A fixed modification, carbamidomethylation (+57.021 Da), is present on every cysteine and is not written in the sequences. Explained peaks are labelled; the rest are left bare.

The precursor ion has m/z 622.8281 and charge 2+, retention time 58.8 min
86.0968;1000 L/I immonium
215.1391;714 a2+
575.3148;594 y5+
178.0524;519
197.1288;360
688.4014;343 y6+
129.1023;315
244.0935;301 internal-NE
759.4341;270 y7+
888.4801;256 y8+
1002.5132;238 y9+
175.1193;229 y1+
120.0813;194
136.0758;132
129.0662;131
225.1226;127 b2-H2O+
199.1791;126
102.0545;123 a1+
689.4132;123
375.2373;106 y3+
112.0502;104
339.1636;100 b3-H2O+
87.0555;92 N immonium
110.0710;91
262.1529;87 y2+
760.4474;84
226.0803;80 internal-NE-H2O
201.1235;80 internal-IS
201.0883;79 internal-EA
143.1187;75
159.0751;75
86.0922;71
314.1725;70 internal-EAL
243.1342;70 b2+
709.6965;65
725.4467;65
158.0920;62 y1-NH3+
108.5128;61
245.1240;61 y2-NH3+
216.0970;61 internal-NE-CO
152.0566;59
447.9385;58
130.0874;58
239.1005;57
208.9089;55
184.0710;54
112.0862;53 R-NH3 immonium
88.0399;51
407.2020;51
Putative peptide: EINEALAEISR 99%
PTMs: none
Formula: C52H89N15O20
Theoretical neutral mass: 1243.6408 Da
Backbone bonds with an ion: 8 of 10
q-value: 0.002

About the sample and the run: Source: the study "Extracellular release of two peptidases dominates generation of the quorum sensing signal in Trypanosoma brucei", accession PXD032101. Derived from Trypanosoma brucei. Parasites incubated 2 h in serum-free Creek's Minimal Medium; supernatant acetone-precipitated, short SDS-PAGE, in-gel trypsin digestion; nano-HPLC (Acclaim PepMap 50 cm) on Q Exactive, 90 min gradient, MASCOT search. Sample details: material: culture supernatant (released proteins); medium: Creek's Minimal Medium without serum; time: stumpy form; extract: acetone-precipitated protein, in-gel trypsin digest. The digesting enzyme was trypsin. MS instrument: Q Exactive.